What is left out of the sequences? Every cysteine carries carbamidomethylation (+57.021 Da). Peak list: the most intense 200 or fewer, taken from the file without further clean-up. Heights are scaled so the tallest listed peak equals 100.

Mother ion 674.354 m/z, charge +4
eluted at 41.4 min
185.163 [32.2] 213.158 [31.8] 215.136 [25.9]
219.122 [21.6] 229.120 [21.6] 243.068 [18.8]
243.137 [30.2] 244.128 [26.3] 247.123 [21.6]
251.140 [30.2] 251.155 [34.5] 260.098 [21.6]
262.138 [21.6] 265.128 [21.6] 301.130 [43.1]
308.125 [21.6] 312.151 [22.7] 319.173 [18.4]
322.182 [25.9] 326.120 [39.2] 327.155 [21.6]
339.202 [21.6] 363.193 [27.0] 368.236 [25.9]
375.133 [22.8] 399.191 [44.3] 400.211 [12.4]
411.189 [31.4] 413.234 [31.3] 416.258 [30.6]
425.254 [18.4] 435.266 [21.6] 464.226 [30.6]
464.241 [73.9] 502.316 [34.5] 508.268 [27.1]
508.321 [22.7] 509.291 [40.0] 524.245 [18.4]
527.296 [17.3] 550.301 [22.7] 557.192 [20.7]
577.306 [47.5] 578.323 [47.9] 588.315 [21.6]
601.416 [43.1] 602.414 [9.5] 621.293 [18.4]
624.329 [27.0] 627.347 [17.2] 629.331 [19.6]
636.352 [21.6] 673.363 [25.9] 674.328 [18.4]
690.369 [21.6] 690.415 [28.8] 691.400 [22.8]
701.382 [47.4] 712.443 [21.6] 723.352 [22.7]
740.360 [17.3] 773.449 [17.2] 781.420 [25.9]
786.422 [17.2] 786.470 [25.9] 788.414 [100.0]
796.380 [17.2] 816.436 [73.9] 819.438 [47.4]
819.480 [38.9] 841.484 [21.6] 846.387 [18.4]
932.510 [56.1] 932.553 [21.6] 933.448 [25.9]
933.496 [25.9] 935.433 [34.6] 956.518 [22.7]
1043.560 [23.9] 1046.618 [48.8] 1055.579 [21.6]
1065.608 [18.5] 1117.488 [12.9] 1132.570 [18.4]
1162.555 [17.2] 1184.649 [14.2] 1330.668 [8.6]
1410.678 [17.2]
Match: VIGMHYFSPVDKM[Oxidation]QLLEIITTDK, probability 0.80 or VIGM[Oxidation]HYFSPVDKMQLLEIITTDK, probability 0.10
Same sequence; the site is what is uncertain.
Taxon: Mus musculus
Fragment ions, assuming the first:
m/z 464.24: y4
m/z 932.51: y8
m/z 578.32: y10-H2O++
m/z 577.31: y5
m/z 819.44: y7
m/z 935.43: b8
m/z 185.16: a2
m/z 213.16: b2
m/z 690.42: y6
m/z 363.19: y3
m/z 244.13: y2-H2O
m/z 262.14: y2

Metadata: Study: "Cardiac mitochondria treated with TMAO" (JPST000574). Source organism: Mus musculus. Experimental condition: run type: fraction series; material: cardiac mitochondria; extract: SDS-PAGE in-gel tryptic digest. The protease used was trypsin. For these measurements the instrument was TripleTOF 5600.